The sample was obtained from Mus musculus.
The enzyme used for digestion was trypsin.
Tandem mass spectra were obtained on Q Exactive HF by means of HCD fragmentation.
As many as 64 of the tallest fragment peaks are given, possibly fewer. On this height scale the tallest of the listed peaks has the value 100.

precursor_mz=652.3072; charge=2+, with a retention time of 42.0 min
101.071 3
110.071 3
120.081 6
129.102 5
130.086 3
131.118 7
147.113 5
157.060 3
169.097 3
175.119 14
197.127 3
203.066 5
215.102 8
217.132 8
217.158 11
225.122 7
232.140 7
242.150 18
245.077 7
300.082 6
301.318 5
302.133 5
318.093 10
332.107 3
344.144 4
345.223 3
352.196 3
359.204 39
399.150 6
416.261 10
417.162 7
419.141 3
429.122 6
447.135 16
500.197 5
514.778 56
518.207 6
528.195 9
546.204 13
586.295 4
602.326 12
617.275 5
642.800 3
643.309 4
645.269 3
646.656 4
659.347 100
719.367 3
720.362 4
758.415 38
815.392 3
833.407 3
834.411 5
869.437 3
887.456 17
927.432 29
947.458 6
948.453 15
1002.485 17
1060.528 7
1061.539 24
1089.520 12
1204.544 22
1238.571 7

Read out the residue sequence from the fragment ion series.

With a charge of 2+, the precursor at m/z 652.3072 amounts to 1302.600 Da as a neutral molecule.

y ladder from the C-terminus, baseline water + proton = 19.018:
y1 175.119: +156.101 = R
y2 232.140: +57.021 = G
y3 345.223: +113.083 = L/I
y4 416.261: +71.038 = A
y(n) 602.326: +186.065 = maybe W, or A + D, or E + G; order not shown
y(n) 659.347: +57.021 = G
y(n) 758.415: +99.068 = V
y(n) 887.456: +129.041 = E
y(n) 1002.485: +115.029 = D
y(n) 1089.520: +87.035 = S
y(n) 1204.544: +115.024 = tentatively D
Final y -> MH+: 99.06 = V

b series (read from the N-terminus; start 1.007, a proton):
b2 215.102: +214.095 = maybe D + V; order not shown
b3 302.133: +87.031 = S
b4 417.162: +115.029 = D
b5 546.204: +129.042 = E
b6 645.269: +99.065 = V

From these steps alone: V<gap 115.024>SDEVG<gap 186.065>ALGR. Leu and Ile weigh the same, so both are written L.

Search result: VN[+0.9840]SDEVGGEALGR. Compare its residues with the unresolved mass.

115.024: N[+0.9840], 115.027 by calculation
186.065: GE, 186.064 by calculation
Its calculated mass is 1302.605 Da, and the precursor gives 1302.600.

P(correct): 0.99
Peak identities:
659.347 → y7
758.415 → y8
1204.544 → y12
242.150 → internal ALG
1002.485 → y10
887.456 → y9
447.135 → internal N[+0.9840]SDE
175.119 → y1
546.204 → b5
602.326 → y6
1089.520 → y11
416.261 → y4
318.093 → internal N[+0.9840]SD
528.195 → b5-H2O
215.102 → b2
417.162 → b4
245.077 → internal DE
232.140 → y2
300.082 → internal N[+0.9840]SD-H2O
399.150 → b4-H2O
518.207 → a5
617.275 → a6
203.066 → internal N[+0.9840]S
302.133 → b3
344.144 → internal DEV
643.309 → p-H2O++
345.223 → y3
645.269 → b6
332.107 → internal SDE